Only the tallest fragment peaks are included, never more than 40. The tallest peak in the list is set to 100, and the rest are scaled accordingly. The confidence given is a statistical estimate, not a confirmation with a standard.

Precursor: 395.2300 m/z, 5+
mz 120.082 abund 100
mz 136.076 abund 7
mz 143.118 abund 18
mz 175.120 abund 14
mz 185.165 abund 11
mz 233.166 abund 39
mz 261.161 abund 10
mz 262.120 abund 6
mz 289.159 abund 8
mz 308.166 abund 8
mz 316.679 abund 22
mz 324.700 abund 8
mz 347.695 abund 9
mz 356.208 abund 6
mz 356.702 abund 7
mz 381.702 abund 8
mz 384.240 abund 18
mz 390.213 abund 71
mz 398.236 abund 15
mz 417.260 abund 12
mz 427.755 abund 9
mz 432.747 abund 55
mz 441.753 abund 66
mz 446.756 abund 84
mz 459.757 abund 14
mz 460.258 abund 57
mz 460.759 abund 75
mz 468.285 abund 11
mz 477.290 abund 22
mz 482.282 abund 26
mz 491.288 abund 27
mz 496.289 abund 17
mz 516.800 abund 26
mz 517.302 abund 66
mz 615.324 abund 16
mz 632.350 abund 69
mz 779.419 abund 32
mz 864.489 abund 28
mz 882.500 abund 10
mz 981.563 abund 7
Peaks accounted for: y1 +R 175.120, y2 +N 289.159, y3 +K 417.260, y5 +NT 632.350, y5(2+) 316.679, y6 +F 779.419, y6(2+) 390.213, y7(2+) +L 446.756, y8(2+) +V 496.289, b6(2+) 324.700, b7(2+) +F 398.236, b8 +S 882.500, b8(2+) 441.753, b9 +V 981.563, b9(2+) 491.288, y5-NH3 615.324, y5-NH3(2+) 308.166, y6-NH3(2+) 381.702, b8-H2O 864.489, b8-H2O(2+) 432.747, b9-H2O(2+) 482.282, a2 143.118, internal-LF-CO 233.166, internal-LF 261.161, internal-FN 262.120, imm. F 120.082
Proposed peptide: GLLHRAFSVVLFNTKNR
Posterior probability: 90%
Modifications: none | Mass error: -1.5 ppm | Explained intensity: 70% | From protein: Isopentenyl-diphosphate delta-isomerase 2 (IDI2, Q9BXS1) | Protein positions: 48-64 | Order taken from the database: G1-A6, N13-T14

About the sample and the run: Taxon: Homo sapiens. Proteolysis: trypsin. How were the ions fragmented? By HCD.